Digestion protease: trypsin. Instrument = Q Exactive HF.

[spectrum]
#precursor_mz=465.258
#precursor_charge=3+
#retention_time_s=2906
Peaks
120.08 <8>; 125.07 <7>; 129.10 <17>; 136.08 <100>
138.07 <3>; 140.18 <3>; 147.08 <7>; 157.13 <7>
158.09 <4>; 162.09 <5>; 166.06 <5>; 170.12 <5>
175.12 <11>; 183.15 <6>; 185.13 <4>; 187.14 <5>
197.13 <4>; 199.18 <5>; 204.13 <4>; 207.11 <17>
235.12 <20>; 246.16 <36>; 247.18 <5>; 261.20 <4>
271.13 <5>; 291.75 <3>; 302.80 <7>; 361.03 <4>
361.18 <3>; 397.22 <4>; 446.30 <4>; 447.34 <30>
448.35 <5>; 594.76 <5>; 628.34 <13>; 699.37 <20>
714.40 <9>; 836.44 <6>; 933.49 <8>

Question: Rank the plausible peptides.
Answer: YAILPHAGPLDAR
Estimated confidence: 99%

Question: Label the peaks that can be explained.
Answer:
immonium Y: 136.08
internal AI-CO: 157.13
y1-NH3: 158.09
y1: 175.12
internal AI: 185.13
a2: 207.11
internal PH: 235.12
y2: 246.16
y6: 628.34
y7: 699.37
y8: 836.44
y9: 933.49

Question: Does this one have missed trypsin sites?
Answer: None present.

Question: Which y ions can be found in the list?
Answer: y1, y2, y6, y7, y8 and y9.